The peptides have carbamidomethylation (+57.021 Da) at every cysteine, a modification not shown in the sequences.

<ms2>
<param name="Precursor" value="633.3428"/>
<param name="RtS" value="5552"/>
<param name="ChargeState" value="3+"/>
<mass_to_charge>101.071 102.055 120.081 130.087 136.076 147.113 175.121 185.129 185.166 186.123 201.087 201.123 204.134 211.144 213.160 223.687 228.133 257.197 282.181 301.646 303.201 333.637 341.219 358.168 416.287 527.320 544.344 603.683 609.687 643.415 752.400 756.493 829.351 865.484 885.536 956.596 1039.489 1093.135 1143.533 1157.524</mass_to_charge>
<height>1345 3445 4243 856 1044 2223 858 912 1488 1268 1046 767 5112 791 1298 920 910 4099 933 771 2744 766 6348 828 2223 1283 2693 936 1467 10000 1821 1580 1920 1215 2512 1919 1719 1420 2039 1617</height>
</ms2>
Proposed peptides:
  VLQEEDDLAEIVQLVGK (99%)
Molecular formula: C83H140N20O30 | Monoisotopic mass: 1897.0044 Da | Mass error: +1.1 ppm | Intensity explained: 63% | Backbone bonds with an ion: 11 of 16 | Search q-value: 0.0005 | Protein match: H(+)-transporting two-sector ATPase (Vha68-3, Q9VK47) | Organism: Drosophila melanogaster | Measured neutral mass: 1897.007 Da
Marked peaks:
ion	m/z
y1	147.113
y2	204.134
y3	303.201
y4	416.287
y5	544.344
y6	643.415
y7	756.493
y8	885.536
b2	213.160
b3	341.219
b7	829.351
y1-NH3	130.087
y2-H2O	186.123
y5-NH3	527.320
a2	185.166
LA internal	185.129
AE internal	201.087
VQ internal	228.133
immonium Q	101.071
immonium E	102.055

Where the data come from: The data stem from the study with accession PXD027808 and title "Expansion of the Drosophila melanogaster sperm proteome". Organism of origin: Drosophila melanogaster. The sample: strain: w1118; material: sperm from seminal vesicles; time: 7 days old; medium: cornmeal medium. Protease: trypsin. Data acquired on Q Exactive.